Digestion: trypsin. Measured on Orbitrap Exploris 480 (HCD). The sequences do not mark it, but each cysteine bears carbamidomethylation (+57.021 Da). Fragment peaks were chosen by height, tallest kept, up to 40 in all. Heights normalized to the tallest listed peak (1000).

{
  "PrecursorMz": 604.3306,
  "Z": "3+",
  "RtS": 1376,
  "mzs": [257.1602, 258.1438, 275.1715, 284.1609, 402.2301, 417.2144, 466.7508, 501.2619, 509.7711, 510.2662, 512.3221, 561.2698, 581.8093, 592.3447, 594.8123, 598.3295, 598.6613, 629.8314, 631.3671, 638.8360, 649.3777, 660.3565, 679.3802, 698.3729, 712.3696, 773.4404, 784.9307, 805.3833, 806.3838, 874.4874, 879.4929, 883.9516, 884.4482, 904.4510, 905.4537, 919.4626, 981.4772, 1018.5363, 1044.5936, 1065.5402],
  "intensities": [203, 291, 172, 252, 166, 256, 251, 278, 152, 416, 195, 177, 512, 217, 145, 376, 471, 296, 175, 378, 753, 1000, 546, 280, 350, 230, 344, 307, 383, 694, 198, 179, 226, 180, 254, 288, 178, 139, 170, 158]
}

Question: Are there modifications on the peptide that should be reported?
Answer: The answer is no.

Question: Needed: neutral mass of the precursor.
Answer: 1809.970 Da, calculated as (m/z − 1.00728) × 3.

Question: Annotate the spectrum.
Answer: 275.1715 y2 | 592.3447 y5 | 679.3802 y6 | 879.4929 y8 | 581.8093 y11(2+) | 784.9307 y14(2+) | 512.3221 b4 | 649.3777 b5 | 402.2301 b7(2+) | 466.7508 b8(2+) | 510.2662 b9(2+) | 638.8360 b12(2+) | 712.3696 b13(2+) | 257.1602 y2-H2O | 258.1438 y2-NH3 | 631.3671 b5-H2O | 501.2619 b9-H2O(2+) | 629.8314 b12-H2O(2+) | 598.3295 prec-H2O(3+) | 598.6613 prec-NH3(3+)

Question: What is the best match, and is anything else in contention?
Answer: {"EIIRHPGESISGFIQK": "99%"}